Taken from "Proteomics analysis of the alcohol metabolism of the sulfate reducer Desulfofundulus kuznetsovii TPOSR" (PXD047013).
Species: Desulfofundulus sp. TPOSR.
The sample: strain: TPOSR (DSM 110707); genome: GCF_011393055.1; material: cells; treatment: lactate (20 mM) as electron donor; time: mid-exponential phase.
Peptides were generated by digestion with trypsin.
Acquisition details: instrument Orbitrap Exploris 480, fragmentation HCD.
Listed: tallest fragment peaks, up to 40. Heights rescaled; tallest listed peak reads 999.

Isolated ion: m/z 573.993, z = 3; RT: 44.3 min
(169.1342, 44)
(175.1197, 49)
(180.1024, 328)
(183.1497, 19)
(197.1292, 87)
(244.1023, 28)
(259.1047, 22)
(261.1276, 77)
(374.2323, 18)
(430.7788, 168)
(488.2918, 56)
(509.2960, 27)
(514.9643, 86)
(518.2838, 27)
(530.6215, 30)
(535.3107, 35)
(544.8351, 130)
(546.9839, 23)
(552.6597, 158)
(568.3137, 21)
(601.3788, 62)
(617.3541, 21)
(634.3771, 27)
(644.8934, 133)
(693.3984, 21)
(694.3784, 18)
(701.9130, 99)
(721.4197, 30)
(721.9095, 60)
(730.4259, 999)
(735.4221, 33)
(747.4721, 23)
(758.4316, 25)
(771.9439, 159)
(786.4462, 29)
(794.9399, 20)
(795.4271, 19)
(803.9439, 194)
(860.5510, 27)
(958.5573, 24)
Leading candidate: LM(ox)GNSLLDIIVFGRR
Confidence: firm
Mods: oxidation on M2
Chemical formula: C76H130N22O21S
Explained intensity: 80%
Bonds covered: 12 of 14
Neutral mass: 1718.957 Da
Order not fixed by the main ion series: F12-R14
Marked peaks:
175.1197 → y1
197.1292 → b2-CH4SO
259.1047 → internal GNS
261.1276 → b2
374.2323 → y6 2+
430.7788 → y7 2+
488.2918 → y8 2+
518.2838 → y4-NH3
535.3107 → y4
544.8351 → y9 2+
552.6597 → prec-CH4SO 3+
568.3137 → prec-NH3 3+
601.3788 → y10 2+
617.3541 → y5-NH3
634.3771 → y5
644.8934 → y11 2+
693.3984 → y12-NH3 2+
701.9130 → y12 2+
721.4197 → y13-H2O 2+
721.9095 → y13-NH3 2+
730.4259 → y13 2+
747.4721 → y6
771.9439 → y14-CH4SO 2+
794.9399 → y14-H2O 2+
795.4271 → y14-NH3 2+
803.9439 → y14 2+
860.5510 → y7
958.5573 → y8-NH3